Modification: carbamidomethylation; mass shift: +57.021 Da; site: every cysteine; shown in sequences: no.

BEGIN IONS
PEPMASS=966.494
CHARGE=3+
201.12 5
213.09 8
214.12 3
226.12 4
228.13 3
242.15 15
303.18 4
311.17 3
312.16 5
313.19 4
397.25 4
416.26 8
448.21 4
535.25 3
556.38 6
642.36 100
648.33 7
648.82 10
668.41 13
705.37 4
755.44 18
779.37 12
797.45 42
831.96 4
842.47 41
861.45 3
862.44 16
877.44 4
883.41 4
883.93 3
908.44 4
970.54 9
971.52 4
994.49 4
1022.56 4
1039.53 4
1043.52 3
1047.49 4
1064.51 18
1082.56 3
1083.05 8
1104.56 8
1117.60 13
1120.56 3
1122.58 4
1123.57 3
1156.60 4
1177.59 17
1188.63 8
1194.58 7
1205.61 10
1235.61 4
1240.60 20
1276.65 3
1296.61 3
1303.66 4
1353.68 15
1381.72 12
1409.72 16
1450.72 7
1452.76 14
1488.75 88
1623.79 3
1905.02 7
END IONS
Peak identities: [(448.21, "y4"), (535.25, "y5 +S"), (648.33, "y6 +I"), (779.37, "y7 +M"), (1064.51, "y9 +VW"), (1177.59, "y10 +I"), (1276.65, "y11 +V"), (1488.75, "y13 +PD"), (668.41, "b6"), (797.45, "b7 +E"), (1022.56, "b9 +PQ"), (1296.61, "b11 +NC"), (648.82, "b11++"), (1409.72, "b12 +I"), (705.37, "b12++"), (1047.49, "y9-NH3"), (1353.68, "b24-NH3++"), (1381.72, "a12")]
Peptide call: LRDVAIEPQNCIPDVIVWMISGSER
Reliability: 99%
Could also be: none
Modified residues: only the fixed ones; Formula: C126H205N35O39S2; Explained intensity: 40%; Backbone bonds with an ion: 12 of 24; Protein: C2 domain-containing protein (NEMVEDRAFT_v1g98802, A7RZG6); Residues: 567-591; Species: Nematostella vectensis; Neutral mass: 2896.460 Da

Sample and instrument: The sample was obtained from Nematostella vectensis. enzyme=trypsin. The data come from Q Exactive. These are deconvoluted peaks, so an ion of higher charge, the precursor included, can appear at its 1+ m/z.